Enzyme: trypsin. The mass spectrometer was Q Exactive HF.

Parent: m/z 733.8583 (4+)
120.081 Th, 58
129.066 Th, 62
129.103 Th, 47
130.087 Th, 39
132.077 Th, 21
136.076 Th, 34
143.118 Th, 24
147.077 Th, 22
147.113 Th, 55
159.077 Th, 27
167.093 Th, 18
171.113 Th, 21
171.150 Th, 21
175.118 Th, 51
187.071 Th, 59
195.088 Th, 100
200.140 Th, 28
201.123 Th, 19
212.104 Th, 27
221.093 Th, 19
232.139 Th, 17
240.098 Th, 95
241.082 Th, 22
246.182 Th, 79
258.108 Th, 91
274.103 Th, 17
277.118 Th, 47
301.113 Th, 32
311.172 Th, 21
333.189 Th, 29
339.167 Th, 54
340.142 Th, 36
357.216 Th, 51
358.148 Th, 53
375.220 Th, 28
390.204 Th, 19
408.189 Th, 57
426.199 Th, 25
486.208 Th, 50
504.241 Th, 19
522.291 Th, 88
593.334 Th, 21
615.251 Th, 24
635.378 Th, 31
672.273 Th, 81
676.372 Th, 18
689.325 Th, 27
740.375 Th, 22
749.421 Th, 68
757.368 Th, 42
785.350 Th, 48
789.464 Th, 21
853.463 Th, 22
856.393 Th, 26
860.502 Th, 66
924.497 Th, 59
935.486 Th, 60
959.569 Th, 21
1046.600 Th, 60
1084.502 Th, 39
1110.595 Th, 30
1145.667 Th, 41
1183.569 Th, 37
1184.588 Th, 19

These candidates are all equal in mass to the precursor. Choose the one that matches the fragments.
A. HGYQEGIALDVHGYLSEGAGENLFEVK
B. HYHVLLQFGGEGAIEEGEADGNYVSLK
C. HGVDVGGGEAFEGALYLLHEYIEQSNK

Answer A: HGYQEGIALDVHGYLSEGAGENLFEVK.

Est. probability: 99%
Peaks accounted for: 147.11: y1; 246.18: y2; 375.22: y3; 522.29: y4; 635.38: y5; 749.42: y6; 935.49: y8; 195.09: b2; 358.15: b3; 486.21: b4; 615.25: b5; 672.27: b6; 785.35: b7; 856.39: b8; 1084.50: b10; 1183.57: b11; 689.33: b13 2+; 129.10: y1-H2O; 130.09: y1-NH3; 357.22: y3-H2O; 340.14: b3-H2O; 167.09: a2; 129.07: int GA; 143.12: int GI-CO; 159.08: int EG-CO; 171.11: int GI; 187.07: int EG; 201.12: int LS; 221.09: int GY; 240.10: int QE-H2O; 258.11: int QE; 274.10: int SEG; 277.12: int FE; 301.11: int GEN; 390.20: int LFE; 504.24: int ENLF; 120.08: imm(F); 136.08: imm(Y)